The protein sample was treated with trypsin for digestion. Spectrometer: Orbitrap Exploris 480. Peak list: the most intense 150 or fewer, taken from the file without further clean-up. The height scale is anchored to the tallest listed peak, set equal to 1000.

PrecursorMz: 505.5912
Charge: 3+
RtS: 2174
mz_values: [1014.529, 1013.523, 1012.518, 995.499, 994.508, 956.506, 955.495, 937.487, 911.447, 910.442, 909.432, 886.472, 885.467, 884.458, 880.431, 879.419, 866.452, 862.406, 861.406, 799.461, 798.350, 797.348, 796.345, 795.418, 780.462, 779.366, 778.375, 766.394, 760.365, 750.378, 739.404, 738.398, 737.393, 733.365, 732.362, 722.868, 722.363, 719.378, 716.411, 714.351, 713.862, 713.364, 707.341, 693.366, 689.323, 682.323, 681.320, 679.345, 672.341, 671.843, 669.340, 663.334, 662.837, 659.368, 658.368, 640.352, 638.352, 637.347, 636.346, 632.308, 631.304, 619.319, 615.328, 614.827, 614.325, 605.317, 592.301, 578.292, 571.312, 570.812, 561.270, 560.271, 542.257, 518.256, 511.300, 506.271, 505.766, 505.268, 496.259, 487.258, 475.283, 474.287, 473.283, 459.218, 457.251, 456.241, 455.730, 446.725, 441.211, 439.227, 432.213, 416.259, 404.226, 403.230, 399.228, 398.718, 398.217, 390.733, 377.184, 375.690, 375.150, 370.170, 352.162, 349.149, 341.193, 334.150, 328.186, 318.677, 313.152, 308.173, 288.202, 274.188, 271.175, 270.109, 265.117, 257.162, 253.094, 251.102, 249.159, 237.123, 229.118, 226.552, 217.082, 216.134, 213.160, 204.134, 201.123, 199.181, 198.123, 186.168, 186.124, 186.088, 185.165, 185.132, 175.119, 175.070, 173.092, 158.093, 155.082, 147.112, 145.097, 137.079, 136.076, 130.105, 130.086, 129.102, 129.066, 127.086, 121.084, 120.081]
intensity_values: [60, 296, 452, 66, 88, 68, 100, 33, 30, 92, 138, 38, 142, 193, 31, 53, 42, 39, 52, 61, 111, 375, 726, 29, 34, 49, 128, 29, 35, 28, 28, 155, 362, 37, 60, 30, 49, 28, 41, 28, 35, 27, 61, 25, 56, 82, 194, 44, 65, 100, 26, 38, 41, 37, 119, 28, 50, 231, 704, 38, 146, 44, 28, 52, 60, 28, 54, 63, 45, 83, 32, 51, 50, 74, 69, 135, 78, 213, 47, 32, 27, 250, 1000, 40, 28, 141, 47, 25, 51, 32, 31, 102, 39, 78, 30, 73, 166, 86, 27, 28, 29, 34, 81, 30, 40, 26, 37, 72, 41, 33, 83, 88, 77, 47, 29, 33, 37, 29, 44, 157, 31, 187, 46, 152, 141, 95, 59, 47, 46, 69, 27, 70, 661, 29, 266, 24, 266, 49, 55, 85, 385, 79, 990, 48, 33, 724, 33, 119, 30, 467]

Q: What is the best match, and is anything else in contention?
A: ATDSKGAFTYGQLR - high

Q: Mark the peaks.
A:
- immonium F, 120.081
- immonium F 13C, 121.084
- int GA, 129.066
- immonium Y, 136.076
- immonium Y 13C, 137.079
- a2, 145.097
- b2-18, 155.082
- y1-17, 158.093
- b2, 173.092
- y1, 175.119
- int GQ, 186.088
- int KG, 186.124
- int SK-18, 198.123
- int SK, 216.134
- int TD, 217.082
- int TY-28, 237.123
- int KGA, 257.162
- int TY, 265.117
- b3-18, 270.109
- y2-17, 271.175
- y2, 288.202
- y5(2+), 318.677
- int YGQ, 349.149
- b4, 375.150
- int GAFT, 377.184
- int KGAF, 404.226
- y3, 416.259
- y4, 473.283
- y4 13C, 474.287
- b6-18, 542.257
- b6, 560.271
- b6 13C, 561.270
- y10(2+), 570.812
- y10(2+) 13C, 571.312
- y11-18(2+), 605.317
- y11(2+), 614.325
- y11(2+) 13C, 614.827
- y11(2+) 13C2, 615.328
- y5-17, 619.319
- b7, 631.304
- b7 13C, 632.308
- y5, 636.346
- y5 13C, 637.347
- y5 13C2, 638.352
- y12-18(2+), 662.837
- y12-18(2+) 13C, 663.334
- y12(2+), 671.843
- y12(2+) 13C, 672.341
- y13-18(2+), 713.364
- y13-18(2+) 13C, 713.862
- y6-18, 719.378
- y13(2+), 722.363
- y13(2+) 13C, 722.868
- y6, 737.393
- y6 13C, 738.398
- y6 13C2, 739.404
- a8, 750.378
- b8-18, 760.365
- b8, 778.375
- b9-18, 861.406
- b9-18 13C, 862.406
- y7-18, 866.452
- b9, 879.419
- b9 13C, 880.431
- y7, 884.458
- y7 13C, 885.467
- y7 13C2, 886.472
- y8-18, 937.487
- y8, 955.495
- y8 13C, 956.506
- y9-18, 994.508
- y9-17, 995.499
- y9, 1012.518
- y9 13C, 1013.523
- y9 13C2, 1014.529
Looks chimeric with: VIDYDEVR, 2+, precursor 504.75. Ions: b2 213.160, y2 274.188, b3 328.186, y3 403.230, y4 518.256, y5 681.320, y6 796.345, y7 909.432